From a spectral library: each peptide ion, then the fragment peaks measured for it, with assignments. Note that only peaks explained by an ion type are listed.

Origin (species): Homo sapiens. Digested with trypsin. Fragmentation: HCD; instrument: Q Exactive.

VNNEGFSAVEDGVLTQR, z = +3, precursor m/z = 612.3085
120.082	26	imm(F)
171.114	5	int AV
175.120	43	y1
185.166	10	int VL-CO
197.130	10	int LT-H2O
201.125	11	int VE-CO
213.162	7	int VL
214.121	12	b2
215.141	9	int LT
229.120	8	int VE
230.116	10	int TQ
244.094	9	int NE
286.154	9	y2-NH3
303.179	13	y2
387.202	9	y3-NH3
404.229	56	y3
457.209	9	b4
514.233	5	b5
517.313	100	y4
616.384	16	y5
673.404	72	y6
788.434	58	y7
802.338	14	b8-NH3
819.370	8	b8
899.464	16	y8-H2O
917.474	66	y8
1016.546	9	y9
How sure: near certain

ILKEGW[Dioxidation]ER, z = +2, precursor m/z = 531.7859
158.093	3	y1-NH3
175.120	27	y1
199.182	48	a2
227.177	8	b2
240.136	6	int KE-H2O
242.188	13	int LK
258.147	1	int KE
287.138	2	y2-NH3
304.164	28	y2
371.233	2	int LKE
409.696	7	y6-H2O(2+)
410.189	16	y6-NH3(2+)
418.702	34	y6(2+)
466.235	2	y7-H2O(2+)
475.244	13	y7(2+)
484.316	7	b4
522.237	2	y3
522.776	2	parent-H2O(2+)
561.244	2	y4-H2O
579.255	58	y4
690.287	19	y5-H2O
708.299	98	y5
818.387	7	y6-H2O
819.376	7	y6-NH3
836.396	100	y6
949.482	22	y7
How sure: very likely

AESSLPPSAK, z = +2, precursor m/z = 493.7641
129.104	41	y1-H2O
130.087	9	y1-NH3
147.114	13	y1
173.094	42	a2
185.093	3	int PS
201.089	31	b2
201.125	3	y2-NH3
282.147	3	int PPS
305.186	3	y3
353.185	7	int PPSA
357.144	6	b4-H2O
402.240	17	y4
481.284	12	y5-H2O
499.292	100	y5
612.374	8	y6
699.411	6	y7
786.444	25	y8
How sure: near certain